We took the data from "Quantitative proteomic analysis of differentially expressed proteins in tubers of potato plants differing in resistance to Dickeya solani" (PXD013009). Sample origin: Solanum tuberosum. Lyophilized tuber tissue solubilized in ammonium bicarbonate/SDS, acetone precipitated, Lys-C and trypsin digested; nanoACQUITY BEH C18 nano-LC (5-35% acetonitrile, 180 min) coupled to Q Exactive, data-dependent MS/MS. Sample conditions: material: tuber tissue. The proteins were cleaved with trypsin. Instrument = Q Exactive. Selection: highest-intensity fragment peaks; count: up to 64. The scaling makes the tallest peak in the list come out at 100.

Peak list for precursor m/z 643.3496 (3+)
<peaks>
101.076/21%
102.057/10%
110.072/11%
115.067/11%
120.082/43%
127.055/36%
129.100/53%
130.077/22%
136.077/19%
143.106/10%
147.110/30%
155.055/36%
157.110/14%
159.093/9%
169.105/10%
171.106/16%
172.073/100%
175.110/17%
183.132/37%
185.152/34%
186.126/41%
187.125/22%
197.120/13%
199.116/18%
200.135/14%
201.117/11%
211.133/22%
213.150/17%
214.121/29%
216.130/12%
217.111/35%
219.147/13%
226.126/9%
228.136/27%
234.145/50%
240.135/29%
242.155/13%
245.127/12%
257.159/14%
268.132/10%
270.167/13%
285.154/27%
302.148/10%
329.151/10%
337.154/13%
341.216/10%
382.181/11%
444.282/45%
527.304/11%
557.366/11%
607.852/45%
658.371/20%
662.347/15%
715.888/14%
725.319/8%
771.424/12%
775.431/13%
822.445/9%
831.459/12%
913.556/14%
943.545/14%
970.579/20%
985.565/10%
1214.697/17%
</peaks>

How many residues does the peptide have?
18 residues.

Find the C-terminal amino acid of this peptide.
That is lysine (K).

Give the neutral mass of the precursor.
1927.027 Da. Working: subtract the proton mass 1.00728 from the m/z, then multiply by 3.

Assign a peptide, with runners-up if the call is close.
GNINVDTPFGPMKLPISK
ID confidence: confident

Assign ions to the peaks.
120.082 [immonium F], 147.110 [y1+], 172.073 [b2+], 234.145 [y2+], 257.159 [a3+], 268.132 [b3-NH3+], 285.154 [b3+], 302.148 [internal-PFG], 444.282 [y4+], 557.366 [y5+], 607.852 [y11++], 658.371 [y12++], 715.888 [y13++], 822.445 [y15++], 913.556 [y8+], 970.579 [y9+], 1214.697 [y11+]

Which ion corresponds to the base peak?
The peak at m/z 172.073 belongs to b2+, i.e. the first 2 residues (GN), charge 1+.

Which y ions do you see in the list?
y1, y2, y4, y5, y8, y9, y11, y12, y13 and y15.

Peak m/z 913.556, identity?
You are looking at y8+ at m/z 913.556, which corresponds to the last 8 residues (PMKLPISK), charge 1+.

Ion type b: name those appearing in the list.
b2 and b3.